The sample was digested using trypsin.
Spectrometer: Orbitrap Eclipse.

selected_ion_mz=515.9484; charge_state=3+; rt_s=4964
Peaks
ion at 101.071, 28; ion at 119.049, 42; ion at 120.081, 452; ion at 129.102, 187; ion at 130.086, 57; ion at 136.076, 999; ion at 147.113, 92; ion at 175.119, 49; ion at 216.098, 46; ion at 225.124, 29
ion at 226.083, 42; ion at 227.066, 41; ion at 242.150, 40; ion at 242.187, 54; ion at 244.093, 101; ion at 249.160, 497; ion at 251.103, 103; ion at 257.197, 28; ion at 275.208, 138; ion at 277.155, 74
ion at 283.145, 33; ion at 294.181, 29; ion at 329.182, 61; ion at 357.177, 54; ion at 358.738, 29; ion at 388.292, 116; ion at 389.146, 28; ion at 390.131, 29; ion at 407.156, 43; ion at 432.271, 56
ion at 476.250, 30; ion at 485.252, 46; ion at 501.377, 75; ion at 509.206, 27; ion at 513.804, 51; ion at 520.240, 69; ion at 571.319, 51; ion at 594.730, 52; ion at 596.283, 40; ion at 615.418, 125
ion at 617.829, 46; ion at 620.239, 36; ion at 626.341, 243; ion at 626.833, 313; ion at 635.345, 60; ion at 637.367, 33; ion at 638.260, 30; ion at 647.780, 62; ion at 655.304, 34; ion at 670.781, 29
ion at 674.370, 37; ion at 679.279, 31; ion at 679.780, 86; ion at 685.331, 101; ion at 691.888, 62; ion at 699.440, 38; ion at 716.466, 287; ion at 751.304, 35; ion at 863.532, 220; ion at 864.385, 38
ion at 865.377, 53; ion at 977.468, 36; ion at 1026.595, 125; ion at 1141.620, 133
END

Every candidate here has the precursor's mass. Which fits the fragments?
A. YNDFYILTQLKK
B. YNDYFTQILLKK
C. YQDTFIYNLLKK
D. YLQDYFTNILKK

It's D: YLQDYFTNILKK.

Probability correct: 0.99
Fragment ions: 101.07 (imm. Q); 120.08 (imm. F); 129.10 (y1-H2O); 130.09 (y1-NH3); 136.08 (imm. Y); 147.11 (y1); 216.10 (TN internal); 242.15 (LQ internal); 242.19 (LK internal); 244.09 (QD internal); 249.16 (a2); 257.20 (y2-H2O); 275.21 (y2); 277.16 (b2); 329.18 (TNI internal); 357.18 (LQD internal); 358.74 (y6^2); 388.29 (y3); 407.16 (QDY internal); 432.27 (y7^2); 476.25 (FTNI internal); 501.38 (y4); 513.80 (y8^2); 520.24 (b4); 571.32 (y9^2); 615.42 (y5); 626.34 (y10-H2O^2); 626.83 (y10-NH3^2); 635.35 (y10^2); 691.89 (y11^2); 699.44 (y6-NH3); 716.47 (y6); 863.53 (y7); 1026.60 (y8); 1141.62 (y9)